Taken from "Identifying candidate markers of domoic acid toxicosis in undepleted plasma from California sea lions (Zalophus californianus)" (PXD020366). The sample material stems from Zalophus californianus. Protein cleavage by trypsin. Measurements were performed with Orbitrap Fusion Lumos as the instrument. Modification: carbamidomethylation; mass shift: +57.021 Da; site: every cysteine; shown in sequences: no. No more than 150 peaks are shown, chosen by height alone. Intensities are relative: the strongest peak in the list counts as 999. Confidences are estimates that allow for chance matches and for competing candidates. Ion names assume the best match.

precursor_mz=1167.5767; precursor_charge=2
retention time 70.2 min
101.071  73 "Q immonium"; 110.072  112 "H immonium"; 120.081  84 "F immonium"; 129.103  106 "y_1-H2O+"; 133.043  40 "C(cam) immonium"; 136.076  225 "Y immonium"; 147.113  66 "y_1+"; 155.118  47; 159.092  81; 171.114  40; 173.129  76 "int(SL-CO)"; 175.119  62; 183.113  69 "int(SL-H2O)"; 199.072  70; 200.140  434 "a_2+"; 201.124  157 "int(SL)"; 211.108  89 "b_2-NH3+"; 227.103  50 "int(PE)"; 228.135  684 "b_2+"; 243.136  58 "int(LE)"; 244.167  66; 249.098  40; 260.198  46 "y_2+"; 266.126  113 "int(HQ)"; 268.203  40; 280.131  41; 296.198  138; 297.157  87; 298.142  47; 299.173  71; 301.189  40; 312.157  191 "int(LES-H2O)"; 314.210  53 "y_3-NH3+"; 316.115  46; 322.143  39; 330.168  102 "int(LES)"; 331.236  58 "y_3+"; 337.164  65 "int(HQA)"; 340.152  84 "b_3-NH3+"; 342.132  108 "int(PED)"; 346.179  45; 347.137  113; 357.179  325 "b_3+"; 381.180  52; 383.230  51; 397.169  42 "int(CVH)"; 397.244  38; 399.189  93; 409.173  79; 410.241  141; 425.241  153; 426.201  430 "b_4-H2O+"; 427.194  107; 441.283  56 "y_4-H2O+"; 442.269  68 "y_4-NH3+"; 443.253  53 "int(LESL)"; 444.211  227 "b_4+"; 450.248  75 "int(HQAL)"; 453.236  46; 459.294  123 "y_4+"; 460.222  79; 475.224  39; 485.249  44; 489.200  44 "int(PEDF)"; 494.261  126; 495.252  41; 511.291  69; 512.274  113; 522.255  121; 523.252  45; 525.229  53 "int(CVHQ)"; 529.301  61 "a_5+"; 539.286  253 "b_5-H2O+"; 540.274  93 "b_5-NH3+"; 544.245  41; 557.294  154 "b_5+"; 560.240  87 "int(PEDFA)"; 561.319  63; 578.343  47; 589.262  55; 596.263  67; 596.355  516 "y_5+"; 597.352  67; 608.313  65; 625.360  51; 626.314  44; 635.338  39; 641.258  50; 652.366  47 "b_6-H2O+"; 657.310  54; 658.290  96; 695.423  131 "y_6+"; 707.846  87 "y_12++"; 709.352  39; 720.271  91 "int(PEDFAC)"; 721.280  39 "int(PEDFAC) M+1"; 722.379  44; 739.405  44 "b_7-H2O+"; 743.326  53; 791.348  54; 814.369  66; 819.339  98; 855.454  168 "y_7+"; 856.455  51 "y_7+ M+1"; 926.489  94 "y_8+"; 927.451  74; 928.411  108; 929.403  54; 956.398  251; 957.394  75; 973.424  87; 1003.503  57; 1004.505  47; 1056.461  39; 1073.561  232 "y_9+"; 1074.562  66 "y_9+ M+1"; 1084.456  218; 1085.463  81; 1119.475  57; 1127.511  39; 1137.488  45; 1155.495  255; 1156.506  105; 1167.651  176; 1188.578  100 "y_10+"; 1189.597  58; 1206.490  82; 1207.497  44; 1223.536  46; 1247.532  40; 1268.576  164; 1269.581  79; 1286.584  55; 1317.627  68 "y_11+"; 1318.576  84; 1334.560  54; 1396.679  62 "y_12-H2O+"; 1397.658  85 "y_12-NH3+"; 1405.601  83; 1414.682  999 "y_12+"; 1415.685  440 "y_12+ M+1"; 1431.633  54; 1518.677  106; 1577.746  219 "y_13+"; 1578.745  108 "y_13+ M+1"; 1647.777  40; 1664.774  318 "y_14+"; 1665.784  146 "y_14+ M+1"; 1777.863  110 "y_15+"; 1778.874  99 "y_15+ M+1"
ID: NLESLLSYPEDFACVHQALK (99%)
Molecular formula: C104H160N26O33S | Monoisotopic mass: 2333.1362 Da | Precursor mass error: +1.1 ppm | Explained intensity: 60% | From protein: Plasma protease C1 inhibitor (SERPING1, A0A6J2BVP3) | Organism: Zalophus californianus | Measured neutral mass: 2333.139 Da